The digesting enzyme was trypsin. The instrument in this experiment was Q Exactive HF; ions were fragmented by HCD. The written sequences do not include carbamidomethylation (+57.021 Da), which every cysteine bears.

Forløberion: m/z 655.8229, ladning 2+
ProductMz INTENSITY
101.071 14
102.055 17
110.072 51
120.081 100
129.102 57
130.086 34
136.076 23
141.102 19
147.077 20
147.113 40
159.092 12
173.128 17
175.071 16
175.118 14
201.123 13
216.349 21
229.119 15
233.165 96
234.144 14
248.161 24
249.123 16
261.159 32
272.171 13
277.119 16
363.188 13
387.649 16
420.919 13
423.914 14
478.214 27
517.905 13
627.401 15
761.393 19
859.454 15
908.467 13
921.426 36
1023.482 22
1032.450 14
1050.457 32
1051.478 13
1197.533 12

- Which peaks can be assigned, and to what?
  147.11 y1 +K
234.14 y2 +S
761.39 y6
908.47 y7 +F
1023.48 y8 +D
175.07 b2 +SS
129.10 y1-H2O
130.09 y1-NH3
147.08 a2
110.07 immonium H
120.08 immonium F
136.08 immonium Y

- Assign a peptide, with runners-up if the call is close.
  1. SSIDFYNHLSK	high

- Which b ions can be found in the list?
  b2.

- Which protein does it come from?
  Protein transport protein SEC23 (H312_03319, A0A059EWJ3), residues 303 to 313.

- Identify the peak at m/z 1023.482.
  m/z 1023.482 is assigned as y8, that is, the last 8 residues (DFYNHLSK), charge 1+.